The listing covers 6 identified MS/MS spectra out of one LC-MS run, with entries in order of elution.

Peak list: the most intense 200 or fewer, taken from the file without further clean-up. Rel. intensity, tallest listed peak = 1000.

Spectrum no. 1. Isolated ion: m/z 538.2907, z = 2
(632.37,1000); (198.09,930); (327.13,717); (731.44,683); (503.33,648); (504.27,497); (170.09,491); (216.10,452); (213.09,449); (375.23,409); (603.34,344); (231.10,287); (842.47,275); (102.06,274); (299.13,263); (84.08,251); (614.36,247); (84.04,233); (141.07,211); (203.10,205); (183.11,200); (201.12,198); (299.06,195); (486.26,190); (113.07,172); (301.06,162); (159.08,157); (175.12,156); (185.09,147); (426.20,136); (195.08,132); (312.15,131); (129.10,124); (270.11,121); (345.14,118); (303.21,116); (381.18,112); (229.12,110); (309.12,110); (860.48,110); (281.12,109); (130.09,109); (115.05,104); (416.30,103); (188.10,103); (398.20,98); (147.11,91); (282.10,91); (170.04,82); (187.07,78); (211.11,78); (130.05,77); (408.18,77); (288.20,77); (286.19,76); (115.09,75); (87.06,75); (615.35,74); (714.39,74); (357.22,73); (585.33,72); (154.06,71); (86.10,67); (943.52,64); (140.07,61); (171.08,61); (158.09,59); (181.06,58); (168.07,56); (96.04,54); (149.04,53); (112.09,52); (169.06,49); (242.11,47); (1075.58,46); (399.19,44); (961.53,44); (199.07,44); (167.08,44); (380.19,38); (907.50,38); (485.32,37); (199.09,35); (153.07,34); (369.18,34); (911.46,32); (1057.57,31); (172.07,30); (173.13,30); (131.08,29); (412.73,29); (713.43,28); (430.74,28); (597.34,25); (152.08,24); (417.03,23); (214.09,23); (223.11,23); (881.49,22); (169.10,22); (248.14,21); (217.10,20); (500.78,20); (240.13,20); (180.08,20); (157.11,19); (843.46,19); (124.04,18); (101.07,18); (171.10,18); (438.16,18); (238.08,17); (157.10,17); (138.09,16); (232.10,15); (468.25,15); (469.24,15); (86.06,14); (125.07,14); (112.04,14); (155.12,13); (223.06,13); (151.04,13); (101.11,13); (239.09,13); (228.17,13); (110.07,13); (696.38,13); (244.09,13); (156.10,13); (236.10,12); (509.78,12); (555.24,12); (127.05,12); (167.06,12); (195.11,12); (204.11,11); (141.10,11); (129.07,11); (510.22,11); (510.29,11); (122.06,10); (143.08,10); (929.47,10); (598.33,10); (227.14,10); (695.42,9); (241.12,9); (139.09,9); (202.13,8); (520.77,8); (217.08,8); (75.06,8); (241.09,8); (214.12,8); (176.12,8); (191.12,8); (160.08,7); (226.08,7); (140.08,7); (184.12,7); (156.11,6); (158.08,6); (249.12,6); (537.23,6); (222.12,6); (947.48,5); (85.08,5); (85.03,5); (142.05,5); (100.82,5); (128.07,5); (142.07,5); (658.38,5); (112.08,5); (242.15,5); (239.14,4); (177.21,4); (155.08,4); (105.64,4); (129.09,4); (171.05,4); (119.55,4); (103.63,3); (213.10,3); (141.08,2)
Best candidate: GGTEVESLRK, probability 0.99
Mass error: -0.1 ppm; Matched intensity: 60%; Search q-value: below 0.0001; Protein's organism: Priestia megaterium; Order not shown by the fragments: none
Peak identities: 84.04 [imm(E-H2O)], 84.08 [imm(K-NH3)], 85.08 [imm(K-NH3) iso1], 86.10 [imm(L/I)], 87.06 [a2], 101.11 [imm(K)], 102.06 [imm(E)], 112.09 [imm(R-NH3)], 115.05 [b2], 129.10 [y1-H2O], 130.09 [y1-NH3], 131.08 [internal GT-CO], 141.07 [internal GT-H2O], 147.11 [y1], 159.08 [internal GT], 160.08 [internal GT iso1], 173.13 [internal SL-CO], 183.11 [internal SL-H2O], 184.12 [internal SL-H2O iso1], 188.10 [a3], 198.09 [b3-H2O], 199.07 [internal ES-H2O], 199.09 [b3-H2O iso1], 201.12 [internal SL], 202.13 [internal SL iso1], 203.10 [internal TE-CO], 204.11 [internal TE-CO iso1], 211.11 [internal EV-H2O], 213.09 [internal TE-H2O], 214.09 [internal TE-H2O iso1], 216.10 [b3], 217.08 [internal ES], 217.10 [b3 iso1], 229.12 [internal EV], 231.10 [internal TE], 232.10 [internal TE iso1], 286.19 [y2-NH3], 303.21 [y2], 327.13 [b4-H2O], 345.14 [b4], 357.22 [internal SLR], 416.30 [y3], 426.20 [b5-H2O], 430.74 [y7²⁺], 485.32 [y4-H2O], 500.78 [y9-H2O²⁺], 503.33 [y4], 509.78 [y9²⁺], 555.24 [b6-H2O], 614.36 [y5-H2O], 615.35 [y5-NH3], 632.37 [y5], 713.43 [y6-H2O], 731.44 [y6], 842.47 [y7-H2O], 843.46 [y7-NH3], 860.48 [y7], 911.46 [b9-H2O], 929.47 [b9], 943.52 [y8-H2O], 961.53 [y8]

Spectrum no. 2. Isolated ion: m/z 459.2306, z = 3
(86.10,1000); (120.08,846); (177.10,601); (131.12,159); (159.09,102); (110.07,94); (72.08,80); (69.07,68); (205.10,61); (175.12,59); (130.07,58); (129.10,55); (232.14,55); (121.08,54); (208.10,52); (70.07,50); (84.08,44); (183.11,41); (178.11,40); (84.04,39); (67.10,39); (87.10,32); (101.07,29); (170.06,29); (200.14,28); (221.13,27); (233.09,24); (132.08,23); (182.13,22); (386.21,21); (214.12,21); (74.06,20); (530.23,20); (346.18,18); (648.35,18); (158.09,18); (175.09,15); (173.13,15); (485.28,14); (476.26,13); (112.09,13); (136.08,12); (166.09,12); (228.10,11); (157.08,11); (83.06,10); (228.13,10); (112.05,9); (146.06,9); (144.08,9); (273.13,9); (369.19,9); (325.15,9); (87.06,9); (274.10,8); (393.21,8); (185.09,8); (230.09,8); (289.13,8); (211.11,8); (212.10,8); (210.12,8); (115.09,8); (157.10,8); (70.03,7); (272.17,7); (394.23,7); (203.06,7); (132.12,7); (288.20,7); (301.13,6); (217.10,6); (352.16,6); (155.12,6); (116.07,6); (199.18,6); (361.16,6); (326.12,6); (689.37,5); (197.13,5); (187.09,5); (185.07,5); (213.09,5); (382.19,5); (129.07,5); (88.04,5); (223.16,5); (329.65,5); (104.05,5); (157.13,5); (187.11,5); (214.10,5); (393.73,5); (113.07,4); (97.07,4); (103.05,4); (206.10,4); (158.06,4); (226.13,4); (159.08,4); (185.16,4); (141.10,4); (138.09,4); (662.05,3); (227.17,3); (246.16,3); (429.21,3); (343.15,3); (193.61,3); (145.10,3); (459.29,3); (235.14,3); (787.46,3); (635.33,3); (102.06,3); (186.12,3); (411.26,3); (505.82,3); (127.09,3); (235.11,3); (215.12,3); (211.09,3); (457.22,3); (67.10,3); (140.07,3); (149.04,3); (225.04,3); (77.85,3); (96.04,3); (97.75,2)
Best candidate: GFDGTLHYVPNR, probability 0.90
Mass error: +1.4 ppm; Matched intensity: 69%; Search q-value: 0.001; Protein's organism: Priestia megaterium; Order not shown by the fragments: G1-F2, D3-L6, P10-N11
Peak identities: 70.07 [imm(P)], 72.08 [imm(V)], 74.06 [imm(T)], 86.10 [imm(L/I)], 87.06 [imm(N)], 87.10 [imm(L/I) iso1], 88.04 [imm(D)], 110.07 [imm(H)], 112.09 [imm(R-NH3)], 120.08 [imm(F)], 121.08 [imm(F) iso1], 136.08 [imm(Y)], 158.09 [y1-NH3], 159.08 [internal GT], 175.12 [y1], 177.10 [a2], 178.11 [a2 iso1], 187.09 [b2-H2O], 193.61 [y3²⁺], 197.13 [internal VP], 205.10 [b2], 206.10 [b2 iso1], 212.10 [internal PN], 273.13 [internal HY-CO], 274.10 [internal DGT], 301.13 [internal HY], 369.19 [y3-NH3], 386.21 [y3], 393.21 [y6²⁺], 485.28 [y4], 648.35 [y5]

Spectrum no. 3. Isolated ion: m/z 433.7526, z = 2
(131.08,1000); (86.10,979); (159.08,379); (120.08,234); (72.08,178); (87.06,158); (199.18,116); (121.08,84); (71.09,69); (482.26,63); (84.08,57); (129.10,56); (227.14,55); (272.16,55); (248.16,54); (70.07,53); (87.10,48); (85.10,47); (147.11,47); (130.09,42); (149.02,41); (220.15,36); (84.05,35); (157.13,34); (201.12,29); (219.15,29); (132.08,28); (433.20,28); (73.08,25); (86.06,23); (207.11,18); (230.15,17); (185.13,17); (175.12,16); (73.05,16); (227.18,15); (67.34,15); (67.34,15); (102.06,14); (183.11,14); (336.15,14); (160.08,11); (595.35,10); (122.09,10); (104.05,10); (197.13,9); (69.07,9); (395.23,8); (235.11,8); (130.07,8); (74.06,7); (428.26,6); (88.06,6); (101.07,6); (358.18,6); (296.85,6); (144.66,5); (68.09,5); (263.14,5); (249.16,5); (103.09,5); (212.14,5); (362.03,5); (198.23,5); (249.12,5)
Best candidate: SALISFTK, probability 0.99
Mass error: -0.3 ppm; Matched intensity: 76%; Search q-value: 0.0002; Protein's organism: Priestia megaterium; Order not shown by the fragments: S1-A2
Peak identities: 74.06 [imm(T)], 84.08 [imm(K-NH3)], 86.10 [imm(L/I)], 87.10 [imm(L/I) iso1], 120.08 [imm(F)], 129.10 [y1-H2O], 130.09 [y1-NH3], 131.08 [a2], 132.08 [a2 iso1], 147.11 [y1], 157.13 [internal AL-CO], 159.08 [b2], 160.08 [b2 iso1], 183.11 [internal IS-H2O], 185.13 [internal AL], 199.18 [internal LI-CO], 201.12 [internal IS], 207.11 [internal SF-CO], 227.18 [internal LI], 230.15 [y2-H2O], 235.11 [internal SF], 248.16 [y2], 249.12 [internal FT], 272.16 [b3], 336.15 [internal SFT], 395.23 [y3], 482.26 [y4], 595.35 [y5]

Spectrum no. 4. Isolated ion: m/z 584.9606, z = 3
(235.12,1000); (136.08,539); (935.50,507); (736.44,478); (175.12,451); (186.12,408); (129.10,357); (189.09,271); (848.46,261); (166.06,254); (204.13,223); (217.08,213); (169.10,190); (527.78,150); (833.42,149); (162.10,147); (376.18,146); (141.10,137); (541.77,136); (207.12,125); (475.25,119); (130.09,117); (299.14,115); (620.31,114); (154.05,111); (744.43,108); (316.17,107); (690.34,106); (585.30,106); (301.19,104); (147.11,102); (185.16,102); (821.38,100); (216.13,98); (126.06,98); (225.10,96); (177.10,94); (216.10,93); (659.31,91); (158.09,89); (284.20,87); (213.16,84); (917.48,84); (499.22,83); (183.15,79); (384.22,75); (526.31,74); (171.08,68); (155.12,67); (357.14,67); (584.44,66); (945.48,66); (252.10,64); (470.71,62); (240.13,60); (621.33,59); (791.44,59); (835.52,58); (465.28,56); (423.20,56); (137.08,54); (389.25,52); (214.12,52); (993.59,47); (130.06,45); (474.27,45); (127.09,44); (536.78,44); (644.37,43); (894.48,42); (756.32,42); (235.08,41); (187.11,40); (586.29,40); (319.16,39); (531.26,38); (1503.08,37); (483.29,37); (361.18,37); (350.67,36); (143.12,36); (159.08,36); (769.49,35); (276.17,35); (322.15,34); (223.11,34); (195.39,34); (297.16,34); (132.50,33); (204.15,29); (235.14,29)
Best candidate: NVPHSVQAVMSQVGDGK, probability 0.99
Mass error: -1.4 ppm; Matched intensity: 18%; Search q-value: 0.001; Protein's organism: Priestia megaterium; Order not shown by the fragments: N1-V2, P3-A8, S11-Q12
Peak identities: 129.10 [y1-H2O], 130.09 [y1-NH3], 147.11 [y1], 186.12 [a2], 187.11 [y2-NH3], 204.13 [y2], 214.12 [b2], 319.16 [y3], 376.18 [y4], 475.25 [y5], 690.34 [y7], 821.38 [y8], 833.42 [b8]

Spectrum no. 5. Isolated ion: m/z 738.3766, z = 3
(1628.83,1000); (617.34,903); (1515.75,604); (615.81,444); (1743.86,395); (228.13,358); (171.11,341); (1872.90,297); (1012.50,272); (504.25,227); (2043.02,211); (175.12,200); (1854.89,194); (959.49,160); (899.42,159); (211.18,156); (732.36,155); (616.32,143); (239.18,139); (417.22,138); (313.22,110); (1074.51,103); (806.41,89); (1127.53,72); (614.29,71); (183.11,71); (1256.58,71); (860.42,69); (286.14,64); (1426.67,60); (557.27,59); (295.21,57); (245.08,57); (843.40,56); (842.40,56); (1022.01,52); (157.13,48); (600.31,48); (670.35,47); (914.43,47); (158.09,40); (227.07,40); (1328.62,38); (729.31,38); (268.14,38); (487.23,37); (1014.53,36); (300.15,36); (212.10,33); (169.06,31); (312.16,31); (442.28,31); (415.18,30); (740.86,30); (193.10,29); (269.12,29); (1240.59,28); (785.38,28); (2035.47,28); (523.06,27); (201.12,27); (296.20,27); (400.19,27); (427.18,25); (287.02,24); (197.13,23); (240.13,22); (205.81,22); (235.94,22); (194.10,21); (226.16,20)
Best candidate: GLGLEDIGLDRDVQDLSGGQR, probability 0.99
Mass error: -0.2 ppm; Matched intensity: 74%; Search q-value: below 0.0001; Order not shown by the fragments: G1-L2, G8-D10, G18-Q20
Peak identities: 158.09 [y1-NH3], 171.11 [b2], 175.12 [y1], 183.11 [internal LS-H2O], 201.12 [internal LS], 227.07 [internal ED-H2O], 228.13 [b3], 245.08 [internal ED], 300.15 [internal GLE], 400.19 [y4-NH3], 415.18 [internal GLED], 417.22 [y4], 487.23 [y5-NH3], 504.25 [y5], 600.31 [y6-NH3], 615.81 [y11²⁺], 617.34 [y6], 732.36 [y7], 842.40 [y8-H2O], 843.40 [y8-NH3], 860.42 [y8], 959.49 [y9], 1022.01 [y19²⁺], 1074.51 [y10], 1328.62 [y12-NH3], 1515.75 [y14], 1628.83 [y15], 1743.86 [y16], 1854.89 [y17-H2O], 1872.90 [y17], 2043.02 [y19]

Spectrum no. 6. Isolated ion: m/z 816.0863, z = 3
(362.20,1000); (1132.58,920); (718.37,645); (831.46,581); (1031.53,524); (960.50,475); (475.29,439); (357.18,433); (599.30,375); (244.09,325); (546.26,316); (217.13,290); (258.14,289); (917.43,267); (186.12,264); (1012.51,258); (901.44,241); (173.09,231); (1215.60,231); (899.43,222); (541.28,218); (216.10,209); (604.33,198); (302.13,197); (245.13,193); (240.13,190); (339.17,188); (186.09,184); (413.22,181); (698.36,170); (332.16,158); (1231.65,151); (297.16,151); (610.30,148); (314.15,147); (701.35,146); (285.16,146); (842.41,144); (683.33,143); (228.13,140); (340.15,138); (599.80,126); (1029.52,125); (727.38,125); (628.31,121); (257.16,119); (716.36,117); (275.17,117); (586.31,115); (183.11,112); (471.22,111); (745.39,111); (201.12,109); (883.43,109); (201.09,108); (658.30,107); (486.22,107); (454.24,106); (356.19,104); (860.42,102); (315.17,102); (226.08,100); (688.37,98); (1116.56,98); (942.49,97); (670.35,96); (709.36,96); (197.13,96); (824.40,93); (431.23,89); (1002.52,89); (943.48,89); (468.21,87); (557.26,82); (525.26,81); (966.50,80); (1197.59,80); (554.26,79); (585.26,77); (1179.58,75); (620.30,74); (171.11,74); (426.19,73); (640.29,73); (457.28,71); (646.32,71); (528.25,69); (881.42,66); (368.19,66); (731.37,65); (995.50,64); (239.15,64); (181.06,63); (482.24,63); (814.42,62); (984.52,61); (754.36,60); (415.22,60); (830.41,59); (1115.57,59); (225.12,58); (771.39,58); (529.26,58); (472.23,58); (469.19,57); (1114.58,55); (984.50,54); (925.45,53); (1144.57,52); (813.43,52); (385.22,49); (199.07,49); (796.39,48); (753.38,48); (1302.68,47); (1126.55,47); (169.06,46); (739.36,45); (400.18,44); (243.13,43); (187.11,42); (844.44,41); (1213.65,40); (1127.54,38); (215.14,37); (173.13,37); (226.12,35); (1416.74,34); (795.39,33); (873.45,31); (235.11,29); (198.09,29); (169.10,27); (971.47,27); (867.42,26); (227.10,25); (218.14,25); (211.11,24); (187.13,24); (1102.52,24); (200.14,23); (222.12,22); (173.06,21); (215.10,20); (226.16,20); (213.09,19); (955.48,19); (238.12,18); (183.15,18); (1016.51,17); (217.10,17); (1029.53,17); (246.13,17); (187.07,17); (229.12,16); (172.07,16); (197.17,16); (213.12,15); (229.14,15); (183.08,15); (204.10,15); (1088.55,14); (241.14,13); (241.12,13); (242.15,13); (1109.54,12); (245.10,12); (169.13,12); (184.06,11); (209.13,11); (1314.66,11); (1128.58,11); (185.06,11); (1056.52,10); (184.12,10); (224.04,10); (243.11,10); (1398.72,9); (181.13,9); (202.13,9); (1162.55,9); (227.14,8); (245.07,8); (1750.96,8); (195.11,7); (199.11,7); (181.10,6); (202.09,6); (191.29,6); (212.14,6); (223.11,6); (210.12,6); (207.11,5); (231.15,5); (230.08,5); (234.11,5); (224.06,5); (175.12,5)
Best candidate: EGKPFSVDGINAVTAEINELSQK, probability 0.99
Mass error: -0.7 ppm; Matched intensity: 71%; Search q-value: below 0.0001; Protein's organism: Priestia megaterium; Order not shown by the fragments: E1-G2, P4-S6, Q22-K23
Peak identities: 169.06 [b2-H2O], 169.10 [internal SV-H2O], 171.11 [internal GI], 173.06 [internal DG], 173.09 [y3-NH3²⁺], 173.13 [internal VT-CO], 183.08 [internal AE-H2O], 183.11 [internal VT-H2O], 184.12 [internal VT-H2O iso1], 186.09 [internal NA], 186.12 [internal GK], 187.07 [b2], 187.11 [internal SV], 187.13 [internal GK iso1], 198.09 [internal SQ-H2O], 200.14 [internal IN-CO], 201.09 [internal AE], 201.12 [internal VT], 202.09 [internal AE iso1], 202.13 [internal VT iso1], 207.11 [internal FS-CO], 215.10 [internal VD], 215.14 [internal EI-CO], 216.10 [internal SQ], 217.10 [internal SQ iso1], 217.13 [internal PF-CO], 218.14 [internal PF-CO iso1], 225.12 [internal EI-H2O], 226.08 [internal NE-H2O], 226.16 [internal KP], 228.13 [internal IN], 229.14 [internal IN iso1], 235.11 [internal FS], 243.13 [internal EI], 244.09 [internal NE], 245.10 [internal NE iso1], 245.13 [internal PF], 246.13 [internal PF iso1], 257.16 [y2-H2O], 258.14 [y2-NH3], 275.17 [y2], 285.16 [internal GIN], 297.16 [b3-H2O], 302.13 [internal SVD], 314.15 [internal PFS-H2O], 315.17 [b3], 332.16 [internal PFS], 339.17 [internal EIN-H2O], 356.19 [internal GINA], 357.18 [internal EIN], 362.20 [y3], 400.18 [internal DGIN], 431.23 [internal PFSV], 457.28 [y4-H2O], 475.29 [y4], 486.22 [internal EINE], 541.28 [b5-H2O], 546.26 [internal PFSVD], 599.30 [b12-H2O²⁺], 599.80 [b12-H2O²⁺ iso1], 604.33 [y5], 628.31 [b6-H2O], 646.32 [b6], 701.35 [y6-NH3], 718.37 [y6], 727.38 [b7-H2O], 745.39 [b7], 831.46 [y7], 842.41 [b8-H2O], 860.42 [b8], 899.43 [b9-H2O], 917.43 [b9], 942.49 [y8-H2O], 943.48 [y8-NH3], 960.50 [y8], 1012.51 [b10-H2O], 1031.53 [y9], 1114.58 [y10-H2O], 1126.55 [b11-H2O], 1132.58 [y10], 1144.57 [b11], 1197.59 [b12-H2O], 1213.65 [y11-H2O], 1215.60 [b12], 1231.65 [y11], 1302.68 [y12], 1314.66 [b13], 1416.74 [y13]

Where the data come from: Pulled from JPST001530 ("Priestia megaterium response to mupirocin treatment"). Taxon: Priestia megaterium NBRC 15308 = ATCC 14581. The study examines the expression of two isoleucyl-tRNA synthetase genes (ileS1, constitutive; ileS2, stress-induced and conferring mupirocin resistance) in Priestia megaterium. Cells were grown under control conditions and with mupirocin, and their proteomes were analysed. Recorded for this sample: strain: NBRC 15308 (ATCC 14581). The enzyme used for digestion was trypsin. Data were collected on Q Exactive.